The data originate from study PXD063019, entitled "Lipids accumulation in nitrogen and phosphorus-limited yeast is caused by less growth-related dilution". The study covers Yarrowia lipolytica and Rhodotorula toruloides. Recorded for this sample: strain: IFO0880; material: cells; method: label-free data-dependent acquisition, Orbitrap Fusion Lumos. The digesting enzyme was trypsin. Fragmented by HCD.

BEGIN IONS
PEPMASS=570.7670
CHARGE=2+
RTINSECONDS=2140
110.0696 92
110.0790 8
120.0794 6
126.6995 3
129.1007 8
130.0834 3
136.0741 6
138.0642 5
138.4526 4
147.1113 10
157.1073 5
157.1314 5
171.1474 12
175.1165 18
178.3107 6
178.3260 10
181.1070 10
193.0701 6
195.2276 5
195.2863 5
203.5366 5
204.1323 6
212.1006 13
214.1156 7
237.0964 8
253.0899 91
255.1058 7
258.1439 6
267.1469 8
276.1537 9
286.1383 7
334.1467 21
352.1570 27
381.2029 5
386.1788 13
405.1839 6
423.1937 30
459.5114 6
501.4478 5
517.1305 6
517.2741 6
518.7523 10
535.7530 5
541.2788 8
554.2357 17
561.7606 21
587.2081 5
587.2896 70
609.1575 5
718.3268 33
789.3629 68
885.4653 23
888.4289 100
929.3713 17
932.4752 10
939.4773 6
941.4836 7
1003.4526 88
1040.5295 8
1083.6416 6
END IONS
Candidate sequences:
  HDVAMPSPMR 99%
Modified residues: none | Molecular formula: C47H77N15O14S2 | Mass error: -1.9 ppm | Observed mass: 1139.519 Da
Assigned peaks: 110.0696 -> immonium H, 157.1073 -> y1-H2O+, 175.1165 -> y1+, 253.0899 -> b2+, 286.1383 -> int. DVA, 334.1467 -> b3-H2O+, 352.1570 -> b3+, 386.1788 -> y3-NH3+, 405.1839 -> b4-H2O+, 423.1937 -> b4+, 554.2357 -> b5+, 561.7606 -> parent-H2O++, 587.2896 -> y5+, 718.3268 -> y6+, 789.3629 -> y7+, 888.4289 -> y8+, 1003.4526 -> y9+